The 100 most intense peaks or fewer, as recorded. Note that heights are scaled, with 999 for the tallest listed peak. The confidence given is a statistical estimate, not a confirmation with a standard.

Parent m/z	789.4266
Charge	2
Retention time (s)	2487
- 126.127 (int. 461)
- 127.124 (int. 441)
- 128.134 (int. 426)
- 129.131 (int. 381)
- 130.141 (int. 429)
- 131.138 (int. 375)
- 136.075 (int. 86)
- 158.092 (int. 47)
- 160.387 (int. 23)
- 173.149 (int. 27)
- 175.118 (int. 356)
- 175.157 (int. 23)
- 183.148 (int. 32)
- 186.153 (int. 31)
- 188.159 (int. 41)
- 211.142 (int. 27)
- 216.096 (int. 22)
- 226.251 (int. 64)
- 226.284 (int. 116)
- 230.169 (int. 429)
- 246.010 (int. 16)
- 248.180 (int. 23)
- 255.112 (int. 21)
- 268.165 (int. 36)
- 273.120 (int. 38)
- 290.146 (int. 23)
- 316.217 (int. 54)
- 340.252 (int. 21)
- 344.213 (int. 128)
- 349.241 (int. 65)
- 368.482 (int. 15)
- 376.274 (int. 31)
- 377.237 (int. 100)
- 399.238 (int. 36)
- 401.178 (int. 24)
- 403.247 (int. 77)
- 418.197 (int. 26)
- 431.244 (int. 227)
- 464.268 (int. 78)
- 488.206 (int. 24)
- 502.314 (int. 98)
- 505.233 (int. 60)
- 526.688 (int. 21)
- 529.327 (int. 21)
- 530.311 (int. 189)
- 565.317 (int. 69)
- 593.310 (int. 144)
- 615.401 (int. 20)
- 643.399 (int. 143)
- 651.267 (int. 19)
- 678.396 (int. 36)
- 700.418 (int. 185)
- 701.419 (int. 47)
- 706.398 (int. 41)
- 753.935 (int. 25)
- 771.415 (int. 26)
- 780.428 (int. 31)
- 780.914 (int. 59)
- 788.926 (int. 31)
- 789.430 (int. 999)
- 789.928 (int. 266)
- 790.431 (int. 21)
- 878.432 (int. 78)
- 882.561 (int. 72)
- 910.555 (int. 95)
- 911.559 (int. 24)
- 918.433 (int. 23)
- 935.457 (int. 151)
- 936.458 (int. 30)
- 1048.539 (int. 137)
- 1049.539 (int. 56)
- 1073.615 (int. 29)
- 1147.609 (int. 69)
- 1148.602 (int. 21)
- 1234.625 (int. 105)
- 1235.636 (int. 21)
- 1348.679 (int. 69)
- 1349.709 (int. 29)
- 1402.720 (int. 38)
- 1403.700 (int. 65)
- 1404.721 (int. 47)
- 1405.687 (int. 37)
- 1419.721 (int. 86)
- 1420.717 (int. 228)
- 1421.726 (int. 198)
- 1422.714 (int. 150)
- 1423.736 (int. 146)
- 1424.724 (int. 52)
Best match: [+229.1629]-NSVLGPLYSQDR (prob. 99%)
Modified residues: a TMT 6/10/11-plex tag on the N-terminus
Molecular formula: C66[13C]4H113N18[15N]O22
Backbone bonds with an ion: 9 of 11
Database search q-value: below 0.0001
Organism: Homo sapiens
Measured neutral mass: 1576.839 Da
Fragment annotation:
126.13  reporter ion
127.12  reporter ion
128.13  reporter ion
129.13  reporter ion
130.14  reporter ion
131.14  reporter ion
136.08  imm Y
158.09  y1-NH3
175.12  y1
183.15  int PL-CO
211.14  int PL
216.10  int SQ
230.17  whole tag
268.17  int LGP
273.12  y2-NH3
290.15  y2
316.22  a1
344.21  b1
401.18  y3-NH3
403.25  a2
431.24  b2
488.21  y4-NH3
502.31  a3
505.23  y4
530.31  b3
615.40  a4
643.40  b4
651.27  y5-NH3
700.42  b5
701.42  b5 M+1
780.43  prec-H2O^2
780.91  prec-NH3^2
789.43  prec^2
789.93  prec^2 M+1
790.43  prec^2 M+2
878.43  y7
882.56  a7
910.56  b7
911.56  b7 M+1
918.43  y8-NH3
935.46  y8
936.46  y8 M+1
1048.54  y9
1049.54  y9 M+1
1073.62  b8
1147.61  y10
1234.63  y11
1235.64  y11 M+1

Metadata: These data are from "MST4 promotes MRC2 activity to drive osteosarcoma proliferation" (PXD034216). Biological source: Homo sapiens. The sample: strain: SaOS-2; material: osteosarcoma cells; tmt mix: MST4 overexpression and empty vector control, three replicates each. Digest: trypsin. Mass spectrometer: Orbitrap Fusion. Fragmentation method: HCD.